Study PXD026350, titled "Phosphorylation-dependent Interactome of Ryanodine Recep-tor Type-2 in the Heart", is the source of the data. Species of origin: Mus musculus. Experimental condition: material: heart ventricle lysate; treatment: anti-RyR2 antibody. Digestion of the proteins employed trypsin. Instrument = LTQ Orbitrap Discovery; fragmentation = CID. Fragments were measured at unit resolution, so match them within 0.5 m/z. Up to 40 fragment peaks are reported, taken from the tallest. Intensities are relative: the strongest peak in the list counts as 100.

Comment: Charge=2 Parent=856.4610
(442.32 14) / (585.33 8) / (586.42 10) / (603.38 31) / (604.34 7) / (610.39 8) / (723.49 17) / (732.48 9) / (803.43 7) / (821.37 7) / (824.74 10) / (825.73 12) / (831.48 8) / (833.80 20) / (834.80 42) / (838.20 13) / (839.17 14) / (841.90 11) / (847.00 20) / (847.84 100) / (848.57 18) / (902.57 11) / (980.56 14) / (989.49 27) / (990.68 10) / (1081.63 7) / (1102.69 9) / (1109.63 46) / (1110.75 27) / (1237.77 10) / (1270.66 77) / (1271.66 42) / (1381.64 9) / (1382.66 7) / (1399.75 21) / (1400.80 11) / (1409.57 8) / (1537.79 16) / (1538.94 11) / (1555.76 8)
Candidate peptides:
* (+57.02)-VREPAISAVEQTAQR, highly likely
Molecular formula: C71H122N24O25 | Precursor mass error: +3.6 ppm | Bonds covered: 11 of 14 | Organism: Mus musculus | Observed mass: 1710.907 Da
Labelled peaks:
442.32: b3
585.33: y5-H2O
586.42: y5-NH3
603.38: y5
604.34: y5 13C
610.39: b5
723.49: b6
732.48: y6
831.48: y7
847.84: precursor-H2O 2+
902.57: y8
980.56: b9
989.49: y9
990.68: y9 13C
1081.63: a10
1102.69: y10
1109.63: b10
1110.75: b10 13C
1237.77: b11
1270.66: y12
1271.66: y12 13C
1399.75: y13
1400.80: y13 13C
1537.79: b14
1538.94: b14 13C
1555.76: y14